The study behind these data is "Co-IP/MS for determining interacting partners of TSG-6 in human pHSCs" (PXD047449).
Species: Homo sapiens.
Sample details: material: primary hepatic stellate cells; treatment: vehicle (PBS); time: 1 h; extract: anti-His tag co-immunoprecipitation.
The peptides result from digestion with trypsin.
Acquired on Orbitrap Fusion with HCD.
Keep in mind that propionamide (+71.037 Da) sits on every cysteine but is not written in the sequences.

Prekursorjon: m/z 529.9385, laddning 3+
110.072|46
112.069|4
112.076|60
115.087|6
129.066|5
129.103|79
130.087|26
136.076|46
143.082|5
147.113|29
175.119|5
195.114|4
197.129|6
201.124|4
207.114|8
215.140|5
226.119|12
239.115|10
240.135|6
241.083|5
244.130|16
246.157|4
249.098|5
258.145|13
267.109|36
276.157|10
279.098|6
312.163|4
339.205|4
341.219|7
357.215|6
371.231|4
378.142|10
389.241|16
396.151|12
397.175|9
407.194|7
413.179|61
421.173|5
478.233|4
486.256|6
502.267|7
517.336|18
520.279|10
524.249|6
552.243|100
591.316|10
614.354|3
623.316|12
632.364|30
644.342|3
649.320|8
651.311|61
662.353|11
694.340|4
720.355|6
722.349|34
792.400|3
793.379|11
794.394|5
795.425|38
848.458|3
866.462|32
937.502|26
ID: HEEK(+27.99)VAAYDKLEK
ID confidence: 0.90
Lower-ranked matches: none
PTMs: formylation on K4
Elemental formula: C70H110N18O24
Calculated mass: 1586.7940 Da
Bond coverage: 11 of 12
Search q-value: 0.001
Taxon: Homo sapiens
Neutral mass: 1586.794 Da
Stretches of unproven order: H1-E2
Peak labels: [(552.243, "b4"), (129.103, "y1-H2O"), (651.311, "b5"), (110.072, "imm. H"), (136.076, "imm. Y"), (795.425, "y6"), (267.109, "b2"), (722.349, "b6"), (866.462, "y7"), (632.364, "y5"), (147.113, "y1"), (130.087, "y1-NH3"), (937.502, "y8"), (517.336, "y4"), (244.130, "DK internal"), (389.241, "y3"), (258.145, "y2-H2O"), (396.151, "b3"), (623.316, "a5"), (793.379, "b7"), (520.279, "YDKL internal"), (239.115, "a2"), (378.142, "b3-H2O"), (276.157, "y2"), (407.194, "YDK internal"), (115.087, "AA-CO internal"), (486.256, "DKLE internal"), (279.098, "YD internal"), (357.215, "DKL internal"), (524.249, "a4"), (421.173, "AAYD internal"), (143.082, "AA internal"), (249.098, "b2-H2O"), (371.231, "y3-H2O"), (478.233, "AYDK internal"), (614.354, "y5-H2O"), (848.458, "y7-H2O")]